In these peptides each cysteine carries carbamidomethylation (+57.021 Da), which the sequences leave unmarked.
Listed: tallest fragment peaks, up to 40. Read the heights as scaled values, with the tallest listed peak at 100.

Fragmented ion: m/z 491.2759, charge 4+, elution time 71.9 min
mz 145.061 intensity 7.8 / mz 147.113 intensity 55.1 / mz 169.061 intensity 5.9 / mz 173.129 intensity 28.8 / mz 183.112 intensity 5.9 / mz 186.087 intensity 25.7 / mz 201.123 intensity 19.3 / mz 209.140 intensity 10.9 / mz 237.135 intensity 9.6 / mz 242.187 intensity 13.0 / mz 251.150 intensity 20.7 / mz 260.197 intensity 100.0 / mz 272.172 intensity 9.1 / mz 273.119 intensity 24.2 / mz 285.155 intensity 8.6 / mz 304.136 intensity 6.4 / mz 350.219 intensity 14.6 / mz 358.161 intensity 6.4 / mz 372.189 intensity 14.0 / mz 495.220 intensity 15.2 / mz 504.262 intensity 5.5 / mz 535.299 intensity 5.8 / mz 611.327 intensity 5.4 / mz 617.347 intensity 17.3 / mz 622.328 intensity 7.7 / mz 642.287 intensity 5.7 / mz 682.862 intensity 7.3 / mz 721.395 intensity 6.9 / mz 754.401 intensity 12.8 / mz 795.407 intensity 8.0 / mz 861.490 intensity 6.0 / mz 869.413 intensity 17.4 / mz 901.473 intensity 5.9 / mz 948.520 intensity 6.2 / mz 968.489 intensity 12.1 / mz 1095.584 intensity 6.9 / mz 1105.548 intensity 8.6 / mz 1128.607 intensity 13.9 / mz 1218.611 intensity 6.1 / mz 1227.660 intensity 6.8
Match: LSGQVLHVGGIFHLEDIK (0.99)
Modifications: none; Theoretical neutral mass: 1961.0734 Da; Explained intensity: 81%; Backbone bonds with an ion: 11 of 17; Species: Bos taurus; Neutral mass: 1961.074 Da; Order not fixed by the main ion series: L1-S2, G3-L6, E15-D16
Peak assignments:
- internal-SG, 145.061
- y1, 147.113
- a2, 173.129
- b2-H2O, 183.112
- internal-GQ, 186.087
- b2, 201.123
- internal-HV-CO, 209.140
- internal-HV, 237.135
- y2-H2O, 242.187
- internal-LH, 251.150
- y2, 260.197
- internal-SGQ, 273.119
- internal-GQV, 285.155
- internal-VLH, 350.219
- internal-LED, 358.161
- internal-SGQV, 372.189
- internal-HLED, 495.220
- y4, 504.262
- y5, 617.347
- y12(2+), 682.862
- b14-NH3(2+), 721.395
- y6, 754.401
- y7, 901.473
- b10, 948.520
- y10, 1128.607
- y11, 1227.660

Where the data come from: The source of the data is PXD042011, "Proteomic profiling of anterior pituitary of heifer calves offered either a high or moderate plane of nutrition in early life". The biological source of the sample is Bos taurus. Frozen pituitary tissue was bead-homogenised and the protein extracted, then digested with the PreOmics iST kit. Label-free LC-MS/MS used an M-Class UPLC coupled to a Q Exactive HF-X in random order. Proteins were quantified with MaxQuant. Sample conditions: material: anterior pituitary; time: 21 weeks of age. Cleavage enzyme: trypsin. Acquired with HCD fragmentation.